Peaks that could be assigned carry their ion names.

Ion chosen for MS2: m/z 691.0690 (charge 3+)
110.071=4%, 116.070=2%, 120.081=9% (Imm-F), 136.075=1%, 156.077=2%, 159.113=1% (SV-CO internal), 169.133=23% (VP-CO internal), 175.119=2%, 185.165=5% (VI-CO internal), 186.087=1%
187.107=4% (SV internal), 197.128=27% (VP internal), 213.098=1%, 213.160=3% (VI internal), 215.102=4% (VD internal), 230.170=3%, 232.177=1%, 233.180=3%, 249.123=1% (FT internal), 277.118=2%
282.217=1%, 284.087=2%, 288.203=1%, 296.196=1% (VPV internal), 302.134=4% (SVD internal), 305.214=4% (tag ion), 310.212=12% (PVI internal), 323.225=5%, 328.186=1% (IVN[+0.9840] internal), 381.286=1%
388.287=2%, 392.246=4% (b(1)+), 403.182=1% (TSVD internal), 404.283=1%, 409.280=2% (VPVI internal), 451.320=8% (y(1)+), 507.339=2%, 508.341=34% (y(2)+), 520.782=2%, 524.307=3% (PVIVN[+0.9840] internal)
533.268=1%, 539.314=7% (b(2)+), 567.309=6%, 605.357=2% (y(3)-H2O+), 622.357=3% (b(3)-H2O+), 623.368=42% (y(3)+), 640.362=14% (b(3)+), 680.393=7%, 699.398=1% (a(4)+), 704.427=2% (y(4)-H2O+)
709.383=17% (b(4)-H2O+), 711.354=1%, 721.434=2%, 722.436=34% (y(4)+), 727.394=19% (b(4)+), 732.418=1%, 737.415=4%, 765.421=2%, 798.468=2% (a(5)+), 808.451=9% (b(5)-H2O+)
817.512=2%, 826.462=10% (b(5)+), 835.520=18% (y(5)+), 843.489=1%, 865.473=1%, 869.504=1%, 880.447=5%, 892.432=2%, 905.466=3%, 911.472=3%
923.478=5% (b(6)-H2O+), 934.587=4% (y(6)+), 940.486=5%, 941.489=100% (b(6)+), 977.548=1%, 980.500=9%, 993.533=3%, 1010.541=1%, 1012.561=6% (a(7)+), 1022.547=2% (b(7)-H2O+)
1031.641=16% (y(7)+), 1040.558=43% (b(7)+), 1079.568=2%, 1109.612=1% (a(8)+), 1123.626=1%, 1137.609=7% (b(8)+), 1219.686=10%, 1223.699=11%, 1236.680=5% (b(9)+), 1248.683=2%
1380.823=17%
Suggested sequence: [+304.2071]-SFTSVDVPVIVN[+0.9840]GK[+304.2071] 0.99
Formula: C82[13C]14H157N17[15N]4O28 | Precursor error: -0.3 ppm | Backbone bonds with an ion: 13 of 13 | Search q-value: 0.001 | From protein: Gamma-adducin (Add3, Q62847) | Location: 618-631 | Taxon: Rattus norvegicus

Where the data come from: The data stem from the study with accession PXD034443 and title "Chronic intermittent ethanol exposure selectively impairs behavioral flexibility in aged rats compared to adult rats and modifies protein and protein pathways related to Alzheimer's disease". Sample organism: Rattus norvegicus. enzyme=trypsin. Note that the instrument was Q Exactive HF.